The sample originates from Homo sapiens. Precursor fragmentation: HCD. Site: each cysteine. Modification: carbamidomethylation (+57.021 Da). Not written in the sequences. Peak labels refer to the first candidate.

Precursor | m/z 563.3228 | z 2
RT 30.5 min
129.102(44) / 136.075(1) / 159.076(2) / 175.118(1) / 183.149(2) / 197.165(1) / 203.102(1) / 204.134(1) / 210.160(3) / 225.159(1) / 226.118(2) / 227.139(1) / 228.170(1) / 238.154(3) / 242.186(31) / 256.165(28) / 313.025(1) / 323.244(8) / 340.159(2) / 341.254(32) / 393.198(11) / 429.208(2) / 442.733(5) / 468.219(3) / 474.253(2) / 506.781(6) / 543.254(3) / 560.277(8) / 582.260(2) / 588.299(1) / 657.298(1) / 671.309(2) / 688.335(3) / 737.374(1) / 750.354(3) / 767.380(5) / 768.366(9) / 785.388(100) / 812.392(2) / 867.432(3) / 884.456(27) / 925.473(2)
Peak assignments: 785.388: y(7), 129.102: y(1)-H2O, 341.254: b(3), 242.186: b(2), 884.456: y(8), 393.198: y(7)^2, 768.366: y(7)-NH3, 323.244: b(3)-H2O, 560.277: y(5), 506.781: y(9)^2, 442.733: y(8)^2, 468.219: PQNQ internal, 543.254: y(5)-NH3, 867.432: y(8)-NH3, 688.335: y(6), 582.260: PQNQN internal, 340.159: PQN internal, 429.208: y(4)-NH3, 671.309: y(6)-NH3, 226.118: PQ internal, 228.170: KV internal, 204.134: y(2), 225.159: b(2)-NH3
First choice: IKVPQNQNGK
Confidence: very strong
Runners-up: none in contention
Modified residues: none | Chemical formula: C48H84N16O15 | Theoretical neutral mass: 1124.6302 Da | Bond coverage: 6 of 9 | Protein's organism: Homo sapiens | Order taken from the database: N6-N8, G9-K10